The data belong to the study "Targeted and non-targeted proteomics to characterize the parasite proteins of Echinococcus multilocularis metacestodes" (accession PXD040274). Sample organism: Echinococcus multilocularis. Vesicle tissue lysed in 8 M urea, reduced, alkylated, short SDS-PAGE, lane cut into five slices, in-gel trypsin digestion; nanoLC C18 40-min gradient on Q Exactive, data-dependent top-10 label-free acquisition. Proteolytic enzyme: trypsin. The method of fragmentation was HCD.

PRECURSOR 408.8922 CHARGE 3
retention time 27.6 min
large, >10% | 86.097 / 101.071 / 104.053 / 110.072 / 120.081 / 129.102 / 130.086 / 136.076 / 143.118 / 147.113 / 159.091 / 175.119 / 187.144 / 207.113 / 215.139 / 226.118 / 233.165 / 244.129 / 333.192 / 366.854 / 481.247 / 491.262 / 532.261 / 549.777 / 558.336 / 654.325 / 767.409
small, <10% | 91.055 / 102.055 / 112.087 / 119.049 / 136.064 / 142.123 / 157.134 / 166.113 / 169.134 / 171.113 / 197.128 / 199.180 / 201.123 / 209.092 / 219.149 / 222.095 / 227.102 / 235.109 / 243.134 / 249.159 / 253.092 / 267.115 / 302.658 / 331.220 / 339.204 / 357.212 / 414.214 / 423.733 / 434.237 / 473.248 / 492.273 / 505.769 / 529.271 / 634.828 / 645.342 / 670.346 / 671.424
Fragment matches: 86.097 is immonium L/I, 129.102 is y_1-H2O+, 130.086 is y_1-NH3+, 136.076 is immonium Y, 147.113 is y_1+, 159.091 is immonium W, 187.144 is a_2+, 197.128 is b_2-H2O+, 215.139 is b_2+, 333.192 is y_2+, 357.212 is internal LDK, 434.237 is y_3+, 473.248 is y_4-H2O+, 491.262 is y_4+, 505.769 is y_8++, 654.325 is y_5+, 767.409 is y_6+
Proposed peptide: TLDKLYGTWK (firm)
Precursor error: -0.2 ppm
Share of listed intensity explained: 46%
Cleavages seen: 7 of 9
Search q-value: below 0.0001
Observed mass: 1223.655 Da
Order not shown by the fragments: T1-L2, D3-K4